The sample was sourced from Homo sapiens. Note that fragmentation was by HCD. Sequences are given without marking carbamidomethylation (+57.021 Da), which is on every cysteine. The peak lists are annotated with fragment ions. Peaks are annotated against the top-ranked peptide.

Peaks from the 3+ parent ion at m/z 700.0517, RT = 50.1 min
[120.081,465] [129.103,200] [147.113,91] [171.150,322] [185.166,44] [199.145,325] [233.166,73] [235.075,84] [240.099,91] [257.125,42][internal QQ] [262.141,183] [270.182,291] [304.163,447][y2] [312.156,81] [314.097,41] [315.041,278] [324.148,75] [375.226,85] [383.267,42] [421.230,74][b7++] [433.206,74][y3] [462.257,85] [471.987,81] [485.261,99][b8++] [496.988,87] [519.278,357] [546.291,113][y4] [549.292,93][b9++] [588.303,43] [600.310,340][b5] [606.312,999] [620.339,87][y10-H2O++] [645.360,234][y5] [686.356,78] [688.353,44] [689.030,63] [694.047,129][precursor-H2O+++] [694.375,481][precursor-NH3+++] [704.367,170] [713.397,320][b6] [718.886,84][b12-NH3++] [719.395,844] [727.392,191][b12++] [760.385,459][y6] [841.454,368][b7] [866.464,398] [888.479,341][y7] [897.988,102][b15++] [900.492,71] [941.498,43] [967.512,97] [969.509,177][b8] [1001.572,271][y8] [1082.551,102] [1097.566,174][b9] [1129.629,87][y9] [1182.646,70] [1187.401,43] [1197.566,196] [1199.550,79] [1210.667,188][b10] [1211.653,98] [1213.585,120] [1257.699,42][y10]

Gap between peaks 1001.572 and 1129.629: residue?
Gap of 128.057 observed, consistent with residue mass 128.059 for glutamine (Q).

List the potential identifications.
RLNSELQQQLKDVLEER
Match probability: 99%

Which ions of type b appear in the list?
b5, b6, b7, b8, b9, b10, b12 and b15.

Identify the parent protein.
RalBP1-associated Eps domain-containing protein 1 (REPS1, Q96D71), residues 764 to 780.